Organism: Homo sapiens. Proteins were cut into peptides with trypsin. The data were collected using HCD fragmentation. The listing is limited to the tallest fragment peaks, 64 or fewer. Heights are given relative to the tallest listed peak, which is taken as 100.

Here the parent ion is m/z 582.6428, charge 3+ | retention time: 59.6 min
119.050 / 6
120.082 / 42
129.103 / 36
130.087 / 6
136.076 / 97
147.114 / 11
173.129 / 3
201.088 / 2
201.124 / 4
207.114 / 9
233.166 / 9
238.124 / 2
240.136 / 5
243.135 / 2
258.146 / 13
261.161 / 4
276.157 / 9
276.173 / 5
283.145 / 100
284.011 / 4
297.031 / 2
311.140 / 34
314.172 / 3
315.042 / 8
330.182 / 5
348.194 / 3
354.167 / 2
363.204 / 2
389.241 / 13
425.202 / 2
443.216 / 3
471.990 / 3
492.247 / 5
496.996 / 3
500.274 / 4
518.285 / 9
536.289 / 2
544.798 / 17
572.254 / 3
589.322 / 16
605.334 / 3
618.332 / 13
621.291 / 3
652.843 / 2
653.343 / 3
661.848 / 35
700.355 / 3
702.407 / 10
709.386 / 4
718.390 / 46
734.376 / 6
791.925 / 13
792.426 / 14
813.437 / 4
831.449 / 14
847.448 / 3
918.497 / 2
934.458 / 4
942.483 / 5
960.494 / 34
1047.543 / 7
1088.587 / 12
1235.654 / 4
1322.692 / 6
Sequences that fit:
#1 YFISFKEELAEIEK (99%)
Molecular formula: C83H124N16O25
Theoretical neutral mass: 1744.8924 Da
Mass error: +8.1 ppm
Intensity explained: 89%
Cleavages seen: 13 of 13
Source protein: Gamma-tubulin complex component 5 (TUBGCP5, Q96RT8)
Location: 371-384
Measured neutral mass: 1744.907 Da
Peak identities:
119.050 / 6 = n/a
120.082 / 42 = immonium F
129.103 / 36 = y1-H2O
130.087 / 6 = y1-NH3
136.076 / 97 = immonium Y
147.114 / 11 = y1
173.129 / 3 = internal IS-CO
201.088 / 2 = internal AE
201.124 / 4 = internal IS
207.114 / 9 = n/a
233.166 / 9 = internal FI-CO
238.124 / 2 = n/a
240.136 / 5 = n/a
243.135 / 2 = internal EL
258.146 / 13 = y2-H2O
261.161 / 4 = internal FI
276.157 / 9 = y2
276.173 / 5 = internal FK
283.145 / 100 = a2
284.011 / 4 = n/a
297.031 / 2 = n/a
311.140 / 34 = b2
314.172 / 3 = internal ELA
315.042 / 8 = n/a
330.182 / 5 = internal FIS-H2O
348.194 / 3 = internal FIS
354.167 / 2 = n/a
363.204 / 2 = internal SFK
389.241 / 13 = y3
425.202 / 2 = n/a
443.216 / 3 = internal EELA
471.990 / 3 = n/a
492.247 / 5 = internal SFKE
496.996 / 3 = n/a
500.274 / 4 = y4-H2O
518.285 / 9 = y4
536.289 / 2 = y9-NH3++
544.798 / 17 = y9++
572.254 / 3 = n/a
589.322 / 16 = y5
605.334 / 3 = n/a
618.332 / 13 = y10++
621.291 / 3 = n/a
652.843 / 2 = y11-H2O++
653.343 / 3 = y11-H2O++ 13C
661.848 / 35 = y11++
700.355 / 3 = n/a
702.407 / 10 = y6
709.386 / 4 = y12-H2O++
718.390 / 46 = y12++
734.376 / 6 = n/a
791.925 / 13 = y13++
792.426 / 14 = y13++ 13C
813.437 / 4 = y7-H2O
831.449 / 14 = y7
847.448 / 3 = n/a
918.497 / 2 = n/a
934.458 / 4 = n/a
942.483 / 5 = y8-H2O
960.494 / 34 = y8
1047.543 / 7 = n/a
1088.587 / 12 = y9
1235.654 / 4 = y10
1322.692 / 6 = y11